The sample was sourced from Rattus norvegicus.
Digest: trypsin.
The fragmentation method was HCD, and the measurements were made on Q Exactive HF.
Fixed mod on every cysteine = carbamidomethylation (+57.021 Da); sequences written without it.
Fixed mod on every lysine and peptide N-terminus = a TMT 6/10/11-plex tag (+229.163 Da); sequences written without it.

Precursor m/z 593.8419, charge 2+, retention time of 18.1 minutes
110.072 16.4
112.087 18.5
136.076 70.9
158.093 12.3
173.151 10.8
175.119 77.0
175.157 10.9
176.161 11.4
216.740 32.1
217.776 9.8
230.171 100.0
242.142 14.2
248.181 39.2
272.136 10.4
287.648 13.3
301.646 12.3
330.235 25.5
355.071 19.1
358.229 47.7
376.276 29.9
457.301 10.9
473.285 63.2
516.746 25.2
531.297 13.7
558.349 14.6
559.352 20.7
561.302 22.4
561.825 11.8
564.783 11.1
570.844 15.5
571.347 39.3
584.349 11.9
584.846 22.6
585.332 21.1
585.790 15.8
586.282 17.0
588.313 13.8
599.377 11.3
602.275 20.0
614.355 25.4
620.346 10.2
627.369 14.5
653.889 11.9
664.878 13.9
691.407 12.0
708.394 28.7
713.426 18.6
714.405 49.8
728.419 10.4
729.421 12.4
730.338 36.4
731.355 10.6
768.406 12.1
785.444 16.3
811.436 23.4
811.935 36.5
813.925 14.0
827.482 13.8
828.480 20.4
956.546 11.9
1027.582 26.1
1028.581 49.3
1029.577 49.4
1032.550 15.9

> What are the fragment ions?
112.087 -> Imm-R-NH3, 158.093 -> y1-NH3, 175.119 -> y1, 230.171 -> cleaved tag, 272.136 -> y2-NH3, 330.235 -> a1, 358.229 -> b1, 473.285 -> y4, 584.846 -> p-H2O²⁺, 585.332 -> p-NH3²⁺, 588.313 -> y5, 599.377 -> b3, 714.405 -> b4, 768.406 -> b5-NH3, 785.444 -> b5, 811.436 -> y7-H2O

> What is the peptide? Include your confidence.
QIQDAINR - high, 99%

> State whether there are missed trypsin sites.
There are none.

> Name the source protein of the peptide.
ATP synthase peripheral stalk subunit b, mitochondrial (Atp5pb, P19511), residues 145 to 152.